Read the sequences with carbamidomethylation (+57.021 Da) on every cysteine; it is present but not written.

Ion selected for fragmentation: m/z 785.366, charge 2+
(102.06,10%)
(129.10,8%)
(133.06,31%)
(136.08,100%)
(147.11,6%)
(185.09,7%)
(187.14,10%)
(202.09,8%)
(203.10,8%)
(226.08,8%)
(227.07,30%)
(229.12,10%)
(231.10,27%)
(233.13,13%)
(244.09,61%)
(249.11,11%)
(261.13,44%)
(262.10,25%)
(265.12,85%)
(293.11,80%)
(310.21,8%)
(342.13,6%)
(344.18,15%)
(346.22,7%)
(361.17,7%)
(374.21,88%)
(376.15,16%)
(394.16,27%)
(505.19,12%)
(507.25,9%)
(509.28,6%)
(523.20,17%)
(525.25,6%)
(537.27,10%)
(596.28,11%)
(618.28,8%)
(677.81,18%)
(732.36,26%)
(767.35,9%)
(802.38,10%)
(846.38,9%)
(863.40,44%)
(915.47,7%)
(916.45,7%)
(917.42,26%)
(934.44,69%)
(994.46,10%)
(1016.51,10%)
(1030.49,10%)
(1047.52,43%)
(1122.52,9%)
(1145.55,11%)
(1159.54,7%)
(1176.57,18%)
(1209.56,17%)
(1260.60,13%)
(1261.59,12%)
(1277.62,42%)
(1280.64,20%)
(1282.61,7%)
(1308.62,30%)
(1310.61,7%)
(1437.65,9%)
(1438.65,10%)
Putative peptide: YETELAMRQSVEN
Estimated probability: 0.99
Other possibilities: none found
PTMs: none
Formula: C65H104N18O25S
Theoretical neutral mass: 1568.7141 Da
Explained intensity: 70%
Bond coverage: 11 of 12
From protein: Keratin, type I cytoskeletal 18 (KRT18, P05783)
Position in protein: 168-180
Residues the ladder does not order: Y1-E2
Fragment annotation: 136.08 [immonium Y], 265.12 [a2], 293.11 [b2], 934.44 [y8], 244.09 [y2-H2O], 863.40 [y7], 1047.52 [y9], 1277.62 [y11], 133.06 [y1], 1308.62 [b11], 231.10 [internal-ET], 394.16 [b3], 917.42 [y8-NH3], 732.36 [y6], 262.10 [y2], 1176.57 [y10], 1209.56 [b10], 523.20 [b4], 376.15 [b3-H2O], 344.18 [internal-TEL], 1260.60 [y11-NH3], 505.19 [b4-H2O], 596.28 [b10-H2O^2+], 1438.65 [b12 M+1], 102.06 [immonium E], 994.46 [b8], 1030.49 [y9-NH3], 229.12 [internal-VE], 846.38 [y7-NH3], 1122.52 [b9], 1437.65 [b12], 203.10 [internal-ET-CO], 618.28 [b5-H2O], 1159.54 [y10-NH3], 361.17 [y3]

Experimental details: Derived from Homo sapiens. Fragmented using HCD.